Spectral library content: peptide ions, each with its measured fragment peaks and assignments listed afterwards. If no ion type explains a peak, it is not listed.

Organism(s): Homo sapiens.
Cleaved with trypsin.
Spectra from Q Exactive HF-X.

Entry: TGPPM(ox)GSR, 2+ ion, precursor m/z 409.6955
104.053 28 imm(M)
112.087 60 imm(R-17)
131.082 125 a2
158.092 77 y1-17
159.077 98 b2
175.119 272 y1
238.119 66 b3-18
245.124 35 y2-17
250.135 226 y5-64^2
262.150 27 y2
282.134 199 y5^2
298.661 134 y6-64^2
302.145 20 y3-17
319.173 133 y3
330.659 64 y6^2
402.212 177 y4-64
466.209 68 y4
499.263 999 y5-64
563.261 249 y5
596.317 111 y6-64
653.335 42 y7-64
Confidence: very high

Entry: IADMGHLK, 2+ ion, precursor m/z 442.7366
110.072 999 imm(H)
129.102 241 y1-18
130.086 145 y1-17
147.112 159 y1
157.134 438 a2
185.128 138 b2
260.197 117 y2
300.156 72 b3
308.170 107 internal-GHL
326.129 243 internal-MGH
397.255 103 y3
439.213 68 internal-MGHL
454.278 101 y4
585.316 185 y5
597.282 83 a6
625.278 80 b6
700.346 112 y6
771.389 119 y7
Confidence: very high

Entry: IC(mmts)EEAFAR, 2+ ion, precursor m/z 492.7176
102.055 195 imm(E)
120.081 517 imm(F)
158.092 225 y1-17
175.118 774 y1
235.093 502 a2
263.089 180 b2
279.047 200 internal-C(mmts)E
464.261 483 y4
593.303 439 y5
722.340 874 y6
871.347 999 y7
Confidence: very high

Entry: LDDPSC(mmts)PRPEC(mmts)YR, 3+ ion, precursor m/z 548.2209
158.091 62 y1-17
175.119 266 y1
201.122 144 a2
229.119 89 b2
344.142 51 b3
483.713 65 y7^2
558.210 62 y8^2
601.732 72 y9^2
641.244 66 y10-18^2
641.742 79 y10-17^2
650.258 999 y10^2
713.275 118 y5
765.297 71 y12^2
949.396 76 y7-17
Confidence: very high